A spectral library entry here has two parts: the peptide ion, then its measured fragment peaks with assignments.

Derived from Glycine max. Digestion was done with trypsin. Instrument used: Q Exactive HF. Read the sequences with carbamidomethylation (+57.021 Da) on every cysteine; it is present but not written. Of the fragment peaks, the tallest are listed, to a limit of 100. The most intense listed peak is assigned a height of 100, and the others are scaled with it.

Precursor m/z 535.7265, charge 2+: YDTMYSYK
74.061 = 5 = T immonium, 84.045 = 5, 84.081 = 17 = K-NH3 immonium, 86.097 = 36, 88.040 = 5 = D immonium,
91.055 = 4, 101.071 = 5, 102.055 = 4, 104.053 = 4 = M immonium, 110.072 = 8,
112.087 = 1, 119.049 = 4, 119.082 = 1, 120.081 = 7, 127.050 = 1,
129.065 = 3, 129.102 = 23 = y1-H2O, 130.086 = 12 = y1-NH3, 136.075 = 100 = Y immonium, 141.102 = 2,
143.118 = 1, 145.096 = 1, 147.113 = 21 = y1, 157.097 = 2, 158.093 = 1,
159.092 = 3, 167.054 = 5, 171.112 = 2, 171.149 = 1, 173.128 = 2,
175.119 = 6, 183.149 = 1, 187.142 = 1, 199.181 = 2, 200.102 = 2,
201.123 = 7, 205.100 = 1, 207.112 = 2, 210.025 = 3, 211.143 = 1,
212.104 = 1, 215.138 = 2, 217.082 = 2 = int DT, 218.150 = 2, 221.086 = 1,
223.081 = 1, 223.107 = 4, 225.043 = 2, 229.118 = 4, 233.092 = 15,
239.095 = 4, 241.094 = 2, 244.166 = 2, 251.102 = 12 = a2, 253.093 = 4,
271.174 = 1, 272.173 = 1, 279.097 = 10 = b2, 299.061 = 2, 301.059 = 1,
310.176 = 10 = y2, 330.111 = 1 = int DTM-H2O, 348.120 = 1 = int DTM, 364.132 = 1, 380.145 = 2 = b3,
386.702 = 1, 396.156 = 1 = int TMY, 397.208 = 10 = y3, 465.173 = 1, 560.269 = 8 = y4,
614.350 = 2, 664.202 = 1, 691.309 = 2 = y5, 772.387 = 3, 792.359 = 8 = y6,
844.354 = 1, 883.130 = 1, 889.364 = 2, 907.385 = 5 = y7
Confidence in the match: 99%

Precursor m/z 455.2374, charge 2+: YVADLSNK
70.066 = 7, 72.082 = 20 = V immonium, 74.061 = 2, 84.045 = 2, 84.081 = 6 = K-NH3 immonium,
85.011 = 4, 86.097 = 27 = L/I immonium, 87.056 = 1 = N immonium, 90.001 = 1, 91.055 = 1,
92.017 = 2, 101.071 = 5, 102.056 = 1, 104.053 = 1, 110.072 = 2,
115.087 = 1, 119.049 = 1, 120.081 = 2, 129.066 = 4, 129.102 = 13 = y1-H2O,
130.086 = 4 = y1-NH3, 132.977 = 2, 133.043 = 2, 134.993 = 4, 136.076 = 100 = Y immonium,
136.989 = 2, 143.081 = 4, 147.044 = 1, 147.113 = 6 = y1, 152.966 = 1,
155.960 = 1, 157.956 = 2, 159.076 = 2 = int AD-CO, 160.042 = 1, 173.128 = 3 = int LS-CO,
175.119 = 5, 178.053 = 2, 185.165 = 2, 187.071 = 2 = int AD, 190.123 = 1,
191.084 = 1, 193.097 = 5, 201.123 = 3 = int LS, 210.025 = 7, 212.020 = 4,
217.081 = 1, 218.150 = 1, 221.092 = 1, 223.987 = 4, 225.982 = 6,
226.118 = 2, 229.118 = 1 = int DL, 235.144 = 41 = a2, 240.134 = 1, 241.997 = 10,
243.993 = 15, 244.129 = 2 = y2-NH3, 244.165 = 1, 251.103 = 2, 258.144 = 2,
261.156 = 8 = y2, 263.138 = 5 = b2, 279.097 = 2, 286.140 = 1 = int VAD, 288.203 = 7,
300.154 = 3 = int ADL, 313.150 = 1, 331.161 = 1 = y3-NH3, 333.186 = 1, 343.695 = 1,
348.187 = 8 = y3, 363.187 = 2, 380.666 = 2, 448.216 = 1, 461.271 = 7 = y4,
472.249 = 2, 504.277 = 11, 573.295 = 3, 576.295 = 3 = y5, 580.239 = 3,
601.292 = 8, 619.303 = 13, 647.334 = 12 = y6, 651.279 = 3, 746.398 = 2 = y7,
782.364 = 2, 839.384 = 3
Confidence in the match: 99%

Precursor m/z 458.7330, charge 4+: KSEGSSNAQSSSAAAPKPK
127.050 = 3 = int GS-H2O, 129.065 = 9, 129.093 = 3, 129.102 = 65 = y1-H2O, 130.086 = 15 = y1-NH3,
131.080 = 8 = int SA-CO, 136.075 = 8, 139.049 = 3, 141.065 = 3 = int SA-H2O, 143.081 = 4 = int AA,
145.060 = 4 = int GS, 147.076 = 19 = int SS-CO, 147.113 = 36 = y1, 157.060 = 11 = int SS-H2O, 159.076 = 15 = int SA,
169.060 = 3, 173.055 = 4, 175.071 = 16 = int SS, 175.119 = 5, 181.109 = 3,
183.076 = 4, 198.087 = 3 = int QS-H2O, 199.071 = 4 = int SE-H2O, 200.103 = 12 = int AQ, 202.082 = 4 = int SN,
209.103 = 9, 210.087 = 3, 212.102 = 10 = int SAA-H2O, 216.098 = 3 = int QS, 216.134 = 4 = b2,
217.081 = 3 = int SE, 218.149 = 8, 226.082 = 8, 226.155 = 100 = y2-H2O, 228.097 = 15 = int SSA-H2O,
230.112 = 11 = int SAA, 235.161 = 6 = y4^2, 244.093 = 17, 244.165 = 91 = y2, 246.107 = 3 = int SSA,
260.196 = 10, 270.677 = 3 = y5^2, 297.119 = 8, 297.191 = 15 = int APK, 301.148 = 3 = int SAAA,
311.172 = 4 = int AAAP, 315.131 = 11, 315.686 = 4, 319.198 = 3, 327.128 = 3,
337.114 = 8, 341.145 = 3, 343.125 = 3, 345.176 = 13 = b3, 355.124 = 12,
358.176 = 3, 361.136 = 4 = int SEGS, 372.260 = 4 = y3, 381.175 = 8 = b8^2, 385.231 = 4 = y8^2,
402.200 = 7 = b4, 417.171 = 4, 426.161 = 10, 428.749 = 3 = y9^2, 439.844 = 3,
440.253 = 3, 444.171 = 4, 445.242 = 3, 450.238 = 3, 469.313 = 74 = y4,
471.221 = 14 = b5-H2O, 489.229 = 17 = b5, 497.201 = 3, 514.231 = 4, 515.211 = 4,
518.279 = 3, 527.290 = 10 = y11-H2O^2, 527.785 = 9, 537.279 = 4, 540.235 = 3,
540.258 = 3, 540.349 = 44 = y5, 541.231 = 3, 558.250 = 10 = b6-H2O, 576.257 = 15 = b6,
611.388 = 60 = y6, 629.359 = 30, 655.272 = 7, 672.299 = 9 = b7-H2O, 673.284 = 10 = b7-NH3,
674.279 = 3, 682.423 = 32 = y7, 690.303 = 45 = b7, 709.390 = 8, 743.330 = 3 = b8-H2O,
761.342 = 25 = b8, 769.456 = 25 = y8, 811.397 = 9, 856.491 = 11 = y9, 943.520 = 11 = y10
Confidence in the match: 99%